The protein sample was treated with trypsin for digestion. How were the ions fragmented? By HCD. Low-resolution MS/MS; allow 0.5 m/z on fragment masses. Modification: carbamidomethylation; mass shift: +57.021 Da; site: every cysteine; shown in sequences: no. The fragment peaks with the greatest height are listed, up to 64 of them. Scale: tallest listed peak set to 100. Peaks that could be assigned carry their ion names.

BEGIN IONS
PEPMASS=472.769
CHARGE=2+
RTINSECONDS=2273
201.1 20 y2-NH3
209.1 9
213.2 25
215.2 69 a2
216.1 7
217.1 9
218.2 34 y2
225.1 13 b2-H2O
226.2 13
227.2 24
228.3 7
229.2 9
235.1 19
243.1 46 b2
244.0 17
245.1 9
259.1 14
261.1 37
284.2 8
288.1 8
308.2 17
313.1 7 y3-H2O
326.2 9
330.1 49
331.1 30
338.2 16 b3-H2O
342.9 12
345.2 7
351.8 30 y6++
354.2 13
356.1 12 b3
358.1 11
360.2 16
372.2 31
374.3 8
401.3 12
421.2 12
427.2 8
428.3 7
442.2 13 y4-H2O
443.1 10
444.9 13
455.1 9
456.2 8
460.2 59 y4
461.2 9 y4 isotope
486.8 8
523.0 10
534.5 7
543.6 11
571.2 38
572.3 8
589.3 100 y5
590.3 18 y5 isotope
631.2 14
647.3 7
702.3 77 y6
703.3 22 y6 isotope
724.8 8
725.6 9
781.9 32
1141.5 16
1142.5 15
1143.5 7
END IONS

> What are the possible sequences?
ELLEELAK
Reliability: 0.99

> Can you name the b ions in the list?
b2 and b3.

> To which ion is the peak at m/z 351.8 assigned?
m/z 351.8 corresponds to y6++, i.e. the last 6 residues (LEELAK), charge 2+.

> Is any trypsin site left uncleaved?
None.